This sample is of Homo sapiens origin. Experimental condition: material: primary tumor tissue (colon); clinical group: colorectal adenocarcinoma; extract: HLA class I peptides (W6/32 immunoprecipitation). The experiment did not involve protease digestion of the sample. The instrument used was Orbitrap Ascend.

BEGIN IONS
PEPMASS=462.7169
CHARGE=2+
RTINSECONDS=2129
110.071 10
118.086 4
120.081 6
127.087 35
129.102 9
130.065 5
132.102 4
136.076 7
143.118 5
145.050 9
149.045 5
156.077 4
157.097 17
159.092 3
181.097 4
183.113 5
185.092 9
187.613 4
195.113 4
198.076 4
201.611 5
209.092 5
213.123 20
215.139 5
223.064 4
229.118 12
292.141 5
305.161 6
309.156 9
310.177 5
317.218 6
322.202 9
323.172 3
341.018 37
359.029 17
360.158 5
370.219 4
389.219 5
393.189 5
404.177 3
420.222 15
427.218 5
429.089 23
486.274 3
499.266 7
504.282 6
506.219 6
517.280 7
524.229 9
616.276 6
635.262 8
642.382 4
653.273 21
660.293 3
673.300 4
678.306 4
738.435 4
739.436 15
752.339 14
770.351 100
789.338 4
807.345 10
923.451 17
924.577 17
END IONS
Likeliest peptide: GPPGHTMEV
Estimated confidence: high
PTMs: none | Formula: C39H61N11O13S | Calculated mass: 923.4171 Da | Mass error: +2.3 ppm | Backbone bonds with an ion: 5 of 8 | Protein: Protein NDRG2 (NDRG2, Q9UN36) | Location: 361-369 | Species: Homo sapiens | Neutral mass: 923.419 Da | Residues the ladder does not order: G1-P2, H5-M7
Marked peaks:
770.35,y7
127.09,a2
653.27,int PGHTME
752.34,y7-18
229.12,y2-18
110.07,imm H
807.35,b8
309.16,b4
524.23,int PGHTM
616.28,y5
393.19,int PGHT
292.14,int PGH
360.16,y3-18
789.34,b8-18
673.30,y6
678.31,b7
118.09,y1
404.18,b8^2
660.29,b7-18